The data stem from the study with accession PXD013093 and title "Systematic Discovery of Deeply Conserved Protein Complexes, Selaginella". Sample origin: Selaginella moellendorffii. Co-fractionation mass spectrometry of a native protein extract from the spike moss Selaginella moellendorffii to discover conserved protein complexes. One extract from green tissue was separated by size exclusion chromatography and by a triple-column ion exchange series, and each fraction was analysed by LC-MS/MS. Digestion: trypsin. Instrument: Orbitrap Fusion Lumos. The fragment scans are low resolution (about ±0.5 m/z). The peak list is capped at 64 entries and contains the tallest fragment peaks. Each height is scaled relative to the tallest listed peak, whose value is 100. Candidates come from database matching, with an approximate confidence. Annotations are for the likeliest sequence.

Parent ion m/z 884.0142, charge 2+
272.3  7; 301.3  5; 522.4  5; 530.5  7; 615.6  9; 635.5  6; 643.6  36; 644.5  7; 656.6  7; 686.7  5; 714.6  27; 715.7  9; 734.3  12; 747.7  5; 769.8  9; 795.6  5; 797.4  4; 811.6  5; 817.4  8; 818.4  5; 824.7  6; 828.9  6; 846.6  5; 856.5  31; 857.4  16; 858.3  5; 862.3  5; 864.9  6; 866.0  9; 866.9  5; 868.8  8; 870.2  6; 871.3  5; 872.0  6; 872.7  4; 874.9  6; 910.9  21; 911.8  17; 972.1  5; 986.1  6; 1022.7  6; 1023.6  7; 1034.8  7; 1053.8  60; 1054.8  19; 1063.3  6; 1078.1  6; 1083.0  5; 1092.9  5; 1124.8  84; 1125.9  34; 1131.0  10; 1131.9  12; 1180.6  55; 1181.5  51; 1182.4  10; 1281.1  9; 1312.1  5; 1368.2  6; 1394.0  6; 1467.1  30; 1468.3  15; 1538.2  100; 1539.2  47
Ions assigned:
301.3: y3
530.5: y5-NH3
615.6: a6
643.6: b6
644.5: b6 M+1
686.7: a7
714.6: b7
715.7: b7 M+1
811.6: b8
864.9: b9-H2O
1053.8: y10
1054.8: y10 M+1
1092.9: b11
1124.8: y11
1125.9: y11 M+1
1281.1: y13
1394.0: y14
1467.1: b14
1468.3: b14 M+1
1538.2: b15
1539.2: b15 M+1
Best hit: FILLGVAPAPLQFVAPN, very likely
Elemental formula: C87H135N19O20; Explained intensity: 55%; Bond coverage: 8 of 16; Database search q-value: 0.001; Source protein: Cinnamyl alcohol dehydrogenase (CAD1-1, D8S6F1); Measured neutral mass: 1766.014 Da; Order not fixed by the main ion series: F1-L3, G5-V6, A9-L11, Q12-V14, P16-N17